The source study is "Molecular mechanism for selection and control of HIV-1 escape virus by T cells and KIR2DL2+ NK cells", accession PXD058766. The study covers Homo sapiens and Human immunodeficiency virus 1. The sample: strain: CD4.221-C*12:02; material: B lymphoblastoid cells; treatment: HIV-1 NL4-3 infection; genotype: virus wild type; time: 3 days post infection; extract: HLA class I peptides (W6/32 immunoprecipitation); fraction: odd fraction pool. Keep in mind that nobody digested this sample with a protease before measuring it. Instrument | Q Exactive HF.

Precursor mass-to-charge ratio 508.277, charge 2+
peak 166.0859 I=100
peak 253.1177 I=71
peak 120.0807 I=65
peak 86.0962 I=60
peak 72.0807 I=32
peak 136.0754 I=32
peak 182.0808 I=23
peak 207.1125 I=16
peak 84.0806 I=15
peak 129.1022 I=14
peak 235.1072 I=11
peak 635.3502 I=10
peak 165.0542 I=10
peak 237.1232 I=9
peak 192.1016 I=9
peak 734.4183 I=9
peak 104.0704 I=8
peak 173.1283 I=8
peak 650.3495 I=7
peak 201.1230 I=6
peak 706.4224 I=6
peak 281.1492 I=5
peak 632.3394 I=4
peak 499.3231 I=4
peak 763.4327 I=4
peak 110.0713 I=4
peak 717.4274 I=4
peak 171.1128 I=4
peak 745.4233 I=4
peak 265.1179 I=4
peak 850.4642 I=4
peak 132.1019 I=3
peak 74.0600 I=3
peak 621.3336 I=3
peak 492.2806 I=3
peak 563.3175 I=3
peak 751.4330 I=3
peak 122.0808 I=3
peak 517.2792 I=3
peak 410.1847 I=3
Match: YTKVASISF
Est. probability: 0.99
Alternatives: none found
Modifications: none | Cleavages seen: 6 of 8 | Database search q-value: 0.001 | Protein match: Transmembrane protein 131 (TMEM131, Q92545) | Species: Homo sapiens
Matched peaks: 72.0807 [immonium V]; 74.0600 [immonium T]; 84.0806 [immonium K-NH3]; 86.0962 [immonium L/I]; 120.0807 [immonium F]; 136.0754 [immonium Y]; 166.0859 [y_1]; 171.1128 [internal-VA]; 173.1283 [internal-SI-CO]; 201.1230 [internal-SI]; 235.1072 [y_2-H2O]; 237.1232 [a_2]; 253.1177 [y_2]; 265.1179 [b_2]; 492.2806 [b_4]; 563.3175 [b_5]; 632.3394 [b_6-H2O]; 650.3495 [b_6]; 745.4233 [b_7-H2O]; 751.4330 [y_7]; 763.4327 [b_7]; 850.4642 [b_8]